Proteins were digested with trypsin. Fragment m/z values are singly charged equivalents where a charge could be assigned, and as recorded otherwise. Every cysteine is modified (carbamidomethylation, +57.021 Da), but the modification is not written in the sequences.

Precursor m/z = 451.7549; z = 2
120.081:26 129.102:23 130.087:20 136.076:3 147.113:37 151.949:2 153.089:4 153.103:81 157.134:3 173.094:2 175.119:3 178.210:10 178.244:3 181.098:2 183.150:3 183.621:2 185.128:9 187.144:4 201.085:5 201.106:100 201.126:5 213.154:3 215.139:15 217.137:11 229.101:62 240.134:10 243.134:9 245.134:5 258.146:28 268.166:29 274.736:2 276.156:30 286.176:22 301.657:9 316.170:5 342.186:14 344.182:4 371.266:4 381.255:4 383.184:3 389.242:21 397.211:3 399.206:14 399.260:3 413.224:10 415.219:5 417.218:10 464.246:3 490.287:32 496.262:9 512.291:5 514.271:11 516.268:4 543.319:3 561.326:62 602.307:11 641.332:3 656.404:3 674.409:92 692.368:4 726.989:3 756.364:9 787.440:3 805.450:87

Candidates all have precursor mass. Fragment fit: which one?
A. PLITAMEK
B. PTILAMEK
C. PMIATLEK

The answer is C.

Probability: 99%
Peak identities:
y1-H2O	129.10
y1-NH3	130.09
y1	147.11
internal-IA-CO	157.13
internal-AT	173.09
internal-IA	185.13
internal-TL-CO	187.14
a2	201.11
internal-TL	215.14
internal-MI-CO	217.14
b2	229.10
internal-LE	243.13
internal-MI	245.13
y2-H2O	258.15
internal-IAT-H2O	268.17
y2	276.16
internal-IAT	286.18
internal-MIA	316.17
b3	342.19
internal-TLE	344.18
y3	389.24
internal-IATL	399.26
b4	413.22
internal-ATLE	415.22
internal-MIAT	417.22
y4	490.29
b5-H2O	496.26
b5	514.27
y5-H2O	543.32
y5	561.33
y6-H2O	656.40
y6	674.41
y7-H2O	787.44
y7	805.45